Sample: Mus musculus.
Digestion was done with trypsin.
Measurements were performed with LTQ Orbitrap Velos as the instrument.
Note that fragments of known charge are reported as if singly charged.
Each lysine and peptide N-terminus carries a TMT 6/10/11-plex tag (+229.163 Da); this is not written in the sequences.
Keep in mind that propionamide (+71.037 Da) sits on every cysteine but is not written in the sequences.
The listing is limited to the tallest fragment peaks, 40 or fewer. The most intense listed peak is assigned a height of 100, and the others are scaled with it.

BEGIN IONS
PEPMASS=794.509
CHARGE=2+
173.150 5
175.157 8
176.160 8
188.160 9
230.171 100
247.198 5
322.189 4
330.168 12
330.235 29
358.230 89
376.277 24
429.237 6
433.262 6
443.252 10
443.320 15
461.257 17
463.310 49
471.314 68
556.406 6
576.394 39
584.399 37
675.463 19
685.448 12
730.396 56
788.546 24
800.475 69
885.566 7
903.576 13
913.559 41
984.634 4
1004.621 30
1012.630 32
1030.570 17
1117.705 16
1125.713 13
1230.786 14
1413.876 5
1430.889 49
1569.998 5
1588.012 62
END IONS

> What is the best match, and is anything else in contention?
#1 QLITDLVISK, high

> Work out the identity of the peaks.
230.17: intact tag, 330.17: internal ITD, 330.24: a1, 358.23: b1, 376.28: y1, 429.24: internal TDLV, 443.25: internal LITD, 443.32: a2, 463.31: y2, 471.31: b2, 556.41: a3, 576.39: y3, 584.40: b3, 675.46: y4, 685.45: b4, 788.55: y5, 800.48: b5, 885.57: y6-H2O, 903.58: y6, 913.56: b6, 984.63: a7, 1004.62: y7, 1012.63: b7, 1117.71: y8, 1125.71: b8, 1230.79: y9, 1588.01: p

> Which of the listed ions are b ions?
b1, b2, b3, b4, b5, b6, b7 and b8.

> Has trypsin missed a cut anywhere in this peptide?
None.

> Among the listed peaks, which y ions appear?
y1, y2, y3, y4, y5, y6, y7, y8 and y9.

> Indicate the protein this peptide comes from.
Synapsin-2 (Syn2, Q64332), residues 405 to 414.